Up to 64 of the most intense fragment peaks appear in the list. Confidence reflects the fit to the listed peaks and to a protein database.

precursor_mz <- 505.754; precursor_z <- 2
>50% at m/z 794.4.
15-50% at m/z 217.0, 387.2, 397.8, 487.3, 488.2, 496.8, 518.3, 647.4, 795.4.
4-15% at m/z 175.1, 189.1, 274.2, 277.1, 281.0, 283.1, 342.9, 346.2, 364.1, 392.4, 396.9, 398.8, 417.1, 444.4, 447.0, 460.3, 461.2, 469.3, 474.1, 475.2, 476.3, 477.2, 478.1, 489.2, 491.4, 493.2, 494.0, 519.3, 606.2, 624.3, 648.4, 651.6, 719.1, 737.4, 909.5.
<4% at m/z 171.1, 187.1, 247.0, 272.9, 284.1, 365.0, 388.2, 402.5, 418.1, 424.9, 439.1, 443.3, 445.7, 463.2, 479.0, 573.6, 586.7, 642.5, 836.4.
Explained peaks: y6 (794.4); y4 (518.3); precursor-H2O++ (496.8); y5 (647.4); y6 M+1 (795.4); y3 (387.2); b2 (217.0); y6++ (397.8); b4 (493.2); b4-H2O (475.2); y2 (274.2); b6 (737.4); y5 M+1 (648.4); y4 M+1 (519.3); b5 (624.3); b3 (364.1); y1 (175.1); b3-H2O (346.2); y7 (909.5); b5-H2O (606.2); a2 (189.1); b7 (836.4); y3 M+1 (388.2)
Candidate peptides: {"TDFEMIVR": "99%"}
Modified residues: none
Chemical formula: C44H71N11O14S
Calculated mass: 1009.4903 Da
Intensity explained: 61%
Bond coverage: 7 of 7
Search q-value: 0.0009
Order not shown by the fragments: none

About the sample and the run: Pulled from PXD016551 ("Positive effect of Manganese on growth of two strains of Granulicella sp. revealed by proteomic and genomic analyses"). The biological source of the sample is Granulicella sp. Experimental condition: strain: WH15; genome: CP042596; material: cells (cytosolic protein extract); time: day 4 of growth; medium: PSYL5 medium. Enzymatic digestion was performed using trypsin. Acquisition details: instrument LTQ Orbitrap Velos, fragmentation CID. The fragment scans are low resolution (about ±0.5 m/z).